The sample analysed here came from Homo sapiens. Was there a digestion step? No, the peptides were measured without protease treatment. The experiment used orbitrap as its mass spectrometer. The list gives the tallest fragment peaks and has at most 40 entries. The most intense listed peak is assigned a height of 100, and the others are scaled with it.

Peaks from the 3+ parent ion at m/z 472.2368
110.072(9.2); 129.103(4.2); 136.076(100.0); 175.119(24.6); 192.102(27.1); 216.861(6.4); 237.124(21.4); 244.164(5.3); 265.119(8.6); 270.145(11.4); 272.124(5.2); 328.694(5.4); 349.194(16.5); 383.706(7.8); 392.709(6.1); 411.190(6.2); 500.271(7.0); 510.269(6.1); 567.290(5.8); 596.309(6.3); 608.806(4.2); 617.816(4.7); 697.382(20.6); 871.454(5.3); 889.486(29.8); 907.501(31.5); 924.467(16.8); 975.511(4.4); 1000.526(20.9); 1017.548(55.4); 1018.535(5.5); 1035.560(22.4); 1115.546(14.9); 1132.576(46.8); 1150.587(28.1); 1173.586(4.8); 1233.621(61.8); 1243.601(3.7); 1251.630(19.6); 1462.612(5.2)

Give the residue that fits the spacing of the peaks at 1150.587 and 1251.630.
Gap of 101.043 observed, consistent with residue mass 101.048 for threonine (T).

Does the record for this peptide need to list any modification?
Negative.

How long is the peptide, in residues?
The peptide has 11 residues.

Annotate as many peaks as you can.
175.12  y1
244.16  y3(2+)
907.50  y7
1035.56  y8
1150.59  y9
1251.63  y10
265.12  b2
889.49  y7-H2O
1017.55  y8-H2O
1018.54  y8-NH3
1132.58  y9-H2O
1233.62  y10-H2O
237.12  a2
110.07  immonium H
136.08  immonium Y

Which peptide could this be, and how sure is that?
YTDQPHADRRR
Conf.: near certain